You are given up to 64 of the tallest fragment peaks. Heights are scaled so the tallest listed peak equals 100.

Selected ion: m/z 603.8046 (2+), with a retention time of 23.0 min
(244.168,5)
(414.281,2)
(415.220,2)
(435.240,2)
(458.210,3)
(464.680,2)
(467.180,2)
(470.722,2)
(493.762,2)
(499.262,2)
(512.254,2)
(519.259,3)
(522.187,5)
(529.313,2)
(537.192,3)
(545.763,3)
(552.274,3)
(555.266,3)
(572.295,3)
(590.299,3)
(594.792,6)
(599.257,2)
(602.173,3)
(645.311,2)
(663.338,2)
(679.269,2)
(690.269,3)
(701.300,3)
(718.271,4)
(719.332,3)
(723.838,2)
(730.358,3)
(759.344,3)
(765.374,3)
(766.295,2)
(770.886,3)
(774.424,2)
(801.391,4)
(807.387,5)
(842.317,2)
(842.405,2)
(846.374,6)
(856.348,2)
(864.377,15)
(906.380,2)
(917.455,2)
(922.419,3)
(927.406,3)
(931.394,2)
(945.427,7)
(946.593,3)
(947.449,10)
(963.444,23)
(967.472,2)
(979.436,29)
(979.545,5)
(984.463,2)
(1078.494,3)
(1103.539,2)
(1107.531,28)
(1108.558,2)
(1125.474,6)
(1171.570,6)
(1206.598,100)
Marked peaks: y2 +PK at 244.168 | y7 at 807.387 | y8 +D at 922.419 | y9 +G at 979.436 | y10 +K at 1107.531 | b8 at 864.377 | b9 +V at 963.444 | y10-NH3++ at 545.763 | b7-H2O at 759.344 | b8-H2O at 846.374 | b9-H2O at 945.427 | prec-H2O++ at 594.792 | prec at 1206.598
Call: VKGDM[Dioxidation]DVSVPK (good, 85%)
Mods: dioxidation on M5
Formula: C50H87N13O19S
Calculated mass: 1205.5962 Da
Backbone bonds with an ion: 6 of 10
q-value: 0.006
Organism: Homo sapiens

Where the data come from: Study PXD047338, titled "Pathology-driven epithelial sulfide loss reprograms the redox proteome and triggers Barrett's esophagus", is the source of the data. The origin of the sample is Homo sapiens. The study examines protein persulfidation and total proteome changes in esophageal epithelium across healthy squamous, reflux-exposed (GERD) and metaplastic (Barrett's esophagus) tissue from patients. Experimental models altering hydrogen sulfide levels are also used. The sample: material: esophageal biopsy. Enzyme: trypsin. The spectra were recorded on timsTOF Pro 2.